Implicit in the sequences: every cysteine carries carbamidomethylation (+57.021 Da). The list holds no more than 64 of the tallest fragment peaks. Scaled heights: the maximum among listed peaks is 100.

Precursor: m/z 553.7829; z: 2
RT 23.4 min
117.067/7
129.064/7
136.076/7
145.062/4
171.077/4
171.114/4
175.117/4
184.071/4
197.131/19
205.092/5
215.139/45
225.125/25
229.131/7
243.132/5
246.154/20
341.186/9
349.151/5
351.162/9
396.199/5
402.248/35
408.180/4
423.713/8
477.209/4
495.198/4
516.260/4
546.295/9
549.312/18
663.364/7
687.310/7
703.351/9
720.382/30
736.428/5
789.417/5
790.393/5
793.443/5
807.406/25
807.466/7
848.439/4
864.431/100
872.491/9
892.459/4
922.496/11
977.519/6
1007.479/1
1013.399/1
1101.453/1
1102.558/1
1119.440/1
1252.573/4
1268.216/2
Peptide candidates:
  ELGSGNFGVAR (prob. 50%)
  EIGSGNFGVAR (prob. 50%)
Leucine and isoleucine cannot be told apart here.
Measured neutral mass: 1105.551 Da
What each peak is under the best match:
y9+: 864.431
a2+: 215.139
y4+: 402.248
y7+: 720.382
b2-H2O+: 225.125
y8+: 807.406
y2+: 246.154
y5+: 549.312
y7-NH3+: 703.351
y9-H2O++: 423.713
y6+: 663.364
y2-NH3+: 229.131
b7-H2O+: 687.310
y10+: 977.519
b2+: 243.132
y8-NH3+: 790.393
internal LG: 171.114
y1+: 175.117

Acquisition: The sample derives from Cicer arietinum. The peptides come from proteins digested with trypsin. The measurements were made on TripleTOF 6600.